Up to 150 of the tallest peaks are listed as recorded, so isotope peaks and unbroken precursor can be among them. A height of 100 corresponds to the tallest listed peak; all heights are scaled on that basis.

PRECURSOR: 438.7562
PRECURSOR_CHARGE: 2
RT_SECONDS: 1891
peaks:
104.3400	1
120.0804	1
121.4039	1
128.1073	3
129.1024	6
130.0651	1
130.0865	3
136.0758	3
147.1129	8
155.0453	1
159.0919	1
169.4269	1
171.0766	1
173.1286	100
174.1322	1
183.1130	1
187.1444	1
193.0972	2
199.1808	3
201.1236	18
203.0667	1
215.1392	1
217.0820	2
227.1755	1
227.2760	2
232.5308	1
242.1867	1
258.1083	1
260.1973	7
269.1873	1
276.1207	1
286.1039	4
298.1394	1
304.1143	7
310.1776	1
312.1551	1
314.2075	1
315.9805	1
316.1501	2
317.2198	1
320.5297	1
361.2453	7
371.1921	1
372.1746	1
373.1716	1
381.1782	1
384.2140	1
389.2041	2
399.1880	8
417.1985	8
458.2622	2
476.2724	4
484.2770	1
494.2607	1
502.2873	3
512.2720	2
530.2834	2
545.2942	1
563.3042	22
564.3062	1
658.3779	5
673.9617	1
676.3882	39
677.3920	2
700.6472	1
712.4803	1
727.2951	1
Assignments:
147.1129  y1+
260.1973  y2+
361.2453  y3+
476.2724  y4+
563.3042  y5+
676.3882  y6+
201.1236  b2+
314.2075  b3+
129.1024  y1-H2O+
130.0865  y1-NH3+
242.1867  y2-H2O+
458.2622  y4-H2O+
545.2942  y5-H2O+
658.3779  y6-H2O+
183.1130  b2-H2O+
173.1286  a2+
187.1444  int TL-CO
199.1808  int LL-CO
203.0667  int SD
215.1392  int TL
217.0820  int DT
227.1755  int LL
286.1039  int SDT-H2O
298.1394  int LSD-H2O
304.1143  int SDT
316.1501  int LSD
417.1985  int LSDT
174.1322  a2+ iso1
564.3062  y5+ iso1
677.3920  y6+ iso1
Plausible peptides:
- SLLSDTLK, probability 99%
Elemental formula: C38H69N9O14; Monoisotopic mass: 875.4964 Da; Intensity explained: 85%; Residues whose order the peaks leave open: S1-L2

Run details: enzyme=trypsin. Fragmented using HCD.